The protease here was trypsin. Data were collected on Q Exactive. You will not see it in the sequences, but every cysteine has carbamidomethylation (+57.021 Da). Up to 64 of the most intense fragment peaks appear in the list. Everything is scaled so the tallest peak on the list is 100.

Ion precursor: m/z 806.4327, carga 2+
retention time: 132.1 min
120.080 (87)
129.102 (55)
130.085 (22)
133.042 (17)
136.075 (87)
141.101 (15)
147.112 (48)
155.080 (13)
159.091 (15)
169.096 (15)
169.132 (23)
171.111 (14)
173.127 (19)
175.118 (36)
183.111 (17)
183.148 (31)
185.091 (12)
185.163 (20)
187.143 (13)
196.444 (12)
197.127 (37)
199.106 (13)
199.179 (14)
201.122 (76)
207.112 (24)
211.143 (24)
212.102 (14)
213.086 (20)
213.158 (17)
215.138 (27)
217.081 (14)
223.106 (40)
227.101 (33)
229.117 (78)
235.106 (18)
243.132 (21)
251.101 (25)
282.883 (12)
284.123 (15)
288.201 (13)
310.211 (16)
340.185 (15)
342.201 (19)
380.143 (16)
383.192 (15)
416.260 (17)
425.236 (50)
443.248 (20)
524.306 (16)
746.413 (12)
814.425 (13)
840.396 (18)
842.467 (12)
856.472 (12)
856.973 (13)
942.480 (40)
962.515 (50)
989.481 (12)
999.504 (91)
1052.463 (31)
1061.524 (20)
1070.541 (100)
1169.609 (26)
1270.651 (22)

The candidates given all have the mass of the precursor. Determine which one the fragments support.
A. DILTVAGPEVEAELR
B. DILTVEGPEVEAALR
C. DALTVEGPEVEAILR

Answer: A
How many b and y ions match? 10 for A, 8 for B and 2 for C.

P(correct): 0.99
Identified fragments: {"y1": 175.118, "a2": 201.122, "b2": 229.117, "internal GPE": 284.123, "y2": 288.201, "b3": 342.201, "internal GPEV": 383.192, "b4-H2O": 425.236, "b4": 443.248, "b5-H2O": 524.306, "y8": 942.480, "y9": 999.504, "y10": 1070.541, "y11": 1169.609, "y12": 1270.651}